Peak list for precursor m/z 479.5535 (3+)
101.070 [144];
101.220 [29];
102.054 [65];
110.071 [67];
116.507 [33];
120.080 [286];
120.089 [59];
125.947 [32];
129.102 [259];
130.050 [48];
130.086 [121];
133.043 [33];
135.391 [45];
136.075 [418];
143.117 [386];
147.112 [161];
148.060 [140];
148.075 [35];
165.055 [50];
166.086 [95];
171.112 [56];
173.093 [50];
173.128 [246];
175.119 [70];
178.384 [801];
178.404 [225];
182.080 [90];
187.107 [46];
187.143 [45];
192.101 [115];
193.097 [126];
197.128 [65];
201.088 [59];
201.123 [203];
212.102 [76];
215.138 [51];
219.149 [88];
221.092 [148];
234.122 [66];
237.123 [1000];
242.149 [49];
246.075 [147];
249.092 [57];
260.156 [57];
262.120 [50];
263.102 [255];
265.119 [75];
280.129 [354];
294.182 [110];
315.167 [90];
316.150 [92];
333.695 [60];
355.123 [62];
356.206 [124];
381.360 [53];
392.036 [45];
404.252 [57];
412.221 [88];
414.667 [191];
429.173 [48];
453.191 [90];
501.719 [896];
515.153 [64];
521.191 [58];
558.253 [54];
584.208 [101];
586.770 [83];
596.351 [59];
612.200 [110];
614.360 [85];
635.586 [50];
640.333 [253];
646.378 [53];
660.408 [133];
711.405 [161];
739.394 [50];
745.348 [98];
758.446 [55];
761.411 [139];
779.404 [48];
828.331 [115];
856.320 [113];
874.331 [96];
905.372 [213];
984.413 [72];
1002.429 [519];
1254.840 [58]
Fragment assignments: 147.11 is y1 +K | 294.18 is y2 +F | 745.35 is y5 +H[+57.0215]C[+57.0215]P | 905.37 is y6 +C[+57.0215] | 453.19 is y6++ | 1002.43 is y7 +P | 501.72 is y7++ | 558.25 is y8++ +L | 586.77 is y9++ +G | 265.12 is b2 +TY | 129.10 is y1-H2O | 130.09 is y1-NH3 | 237.12 is a2 | 612.20 is internal PC[+57.0215]H[+57.0215]C[+57.0215] | 856.32 is internal PC[+57.0215]H[+57.0215]C[+57.0215]PF | 110.07 is imm(H) | 120.08 is imm(F) | 133.04 is imm(C(cam)) | 136.08 is imm(Y)
Top candidate: TYGLPC[+57.0215]H[+57.0215]C[+57.0215]PFK 75%
Neutral mass: 1435.639 Da

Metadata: Species: Homo sapiens. The sample: material: facial skin (microdermabrasion sample). The digest was prepared with trypsin. The spectra come from Orbitrap Fusion Lumos, and fragmentation was by HCD.